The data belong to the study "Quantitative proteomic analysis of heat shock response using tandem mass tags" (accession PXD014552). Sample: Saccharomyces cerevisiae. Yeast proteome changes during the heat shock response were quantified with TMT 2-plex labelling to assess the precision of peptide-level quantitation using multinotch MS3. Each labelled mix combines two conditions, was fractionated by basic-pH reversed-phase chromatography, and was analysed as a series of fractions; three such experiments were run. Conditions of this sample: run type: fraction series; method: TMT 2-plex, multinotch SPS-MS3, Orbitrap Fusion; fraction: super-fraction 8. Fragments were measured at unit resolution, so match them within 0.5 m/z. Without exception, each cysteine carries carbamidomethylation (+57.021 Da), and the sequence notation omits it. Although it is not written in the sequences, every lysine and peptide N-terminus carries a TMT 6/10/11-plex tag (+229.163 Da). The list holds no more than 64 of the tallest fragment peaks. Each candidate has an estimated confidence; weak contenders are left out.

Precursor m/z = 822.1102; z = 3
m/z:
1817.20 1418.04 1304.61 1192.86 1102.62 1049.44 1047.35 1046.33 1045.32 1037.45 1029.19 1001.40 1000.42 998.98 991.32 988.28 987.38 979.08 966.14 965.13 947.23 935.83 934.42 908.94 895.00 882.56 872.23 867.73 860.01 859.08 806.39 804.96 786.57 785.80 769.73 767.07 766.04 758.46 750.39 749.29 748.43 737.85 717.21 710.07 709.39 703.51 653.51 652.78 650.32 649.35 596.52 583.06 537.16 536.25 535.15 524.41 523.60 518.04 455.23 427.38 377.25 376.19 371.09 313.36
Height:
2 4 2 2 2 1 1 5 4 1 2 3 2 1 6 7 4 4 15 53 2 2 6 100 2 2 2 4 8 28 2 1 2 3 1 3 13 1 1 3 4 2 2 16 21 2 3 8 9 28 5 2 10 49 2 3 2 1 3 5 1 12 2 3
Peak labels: 376.19 is y1 +K; 536.25 is y2 +C; 649.35 is y3 +L; 748.43 is y4 +V; 934.42 is y6 +DA; 524.41 is y7 2+ +L; 987.38 is b7; 596.52 is b9 2+ +GF; 1304.61 is b10 +L; 652.78 is b10 2+; 709.39 is b11 2+ +I; 766.04 is b12 2+ +L; 859.08 is b14 2+ +DA; 908.94 is b15 2+ +V; 965.13 is b16 2+ +L; 377.25 is y1 isotope; 537.16 is y2 isotope; 650.32 is y3 isotope
Peptide: NNDDGELGFLILDAVLCK, probability 99%
Modifications: only the fixed ones; Calculated mass: 2463.3085 Da; Intensity explained: 71%; Cleavages seen: 9 of 17; Protein match: Replication factor A protein 3 (RFA3, P26755); Residues: 79-96; Taxon: Saccharomyces cerevisiae; Residues whose order the peaks leave open: N1-L7, G8-F9, D13-A14